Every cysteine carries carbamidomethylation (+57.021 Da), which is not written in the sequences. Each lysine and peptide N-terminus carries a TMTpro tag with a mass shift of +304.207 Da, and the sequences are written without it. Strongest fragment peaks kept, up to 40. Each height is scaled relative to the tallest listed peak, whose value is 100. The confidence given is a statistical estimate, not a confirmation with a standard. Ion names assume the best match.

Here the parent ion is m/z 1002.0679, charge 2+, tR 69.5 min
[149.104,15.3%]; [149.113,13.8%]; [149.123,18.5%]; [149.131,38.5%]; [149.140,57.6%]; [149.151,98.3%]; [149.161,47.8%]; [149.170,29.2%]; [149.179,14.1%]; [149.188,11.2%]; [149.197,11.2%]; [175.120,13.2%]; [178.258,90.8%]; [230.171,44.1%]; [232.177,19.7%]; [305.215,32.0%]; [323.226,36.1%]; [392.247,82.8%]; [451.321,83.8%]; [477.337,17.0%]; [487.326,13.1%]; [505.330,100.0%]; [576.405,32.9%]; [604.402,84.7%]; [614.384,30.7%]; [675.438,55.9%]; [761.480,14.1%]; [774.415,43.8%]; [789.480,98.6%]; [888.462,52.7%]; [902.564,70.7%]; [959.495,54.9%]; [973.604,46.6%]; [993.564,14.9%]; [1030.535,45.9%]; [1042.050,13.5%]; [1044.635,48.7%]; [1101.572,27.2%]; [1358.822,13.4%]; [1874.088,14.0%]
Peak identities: 451.321 y1, 614.384 y2, 774.415 y3, 888.462 y4, 959.495 y5, 1030.535 y6, 1101.572 y7, 392.247 b1, 505.330 b2, 604.402 b3, 675.438 b4, 789.480 b5, 902.564 b6, 973.604 b7, 1044.635 b8, 487.326 b2-H2O, 477.337 a2, 576.405 a3, 761.480 a5, 305.215 intact tag
Call: SLVANLAAANCYK
Reliability: 0.99
Other possibilities: none
Modifications: only the fixed ones | Share of listed intensity explained: 63% | Taxon: Mus musculus | Measured neutral mass: 2002.121 Da | Order not shown by the fragments: none

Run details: Sample species: Mus musculus. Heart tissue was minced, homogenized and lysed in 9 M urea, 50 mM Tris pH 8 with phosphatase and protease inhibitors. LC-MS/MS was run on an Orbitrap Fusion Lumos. For digestion, trypsin was used. The peptide ions were fragmented by HCD; the mass spectrometer was Orbitrap Fusion Lumos.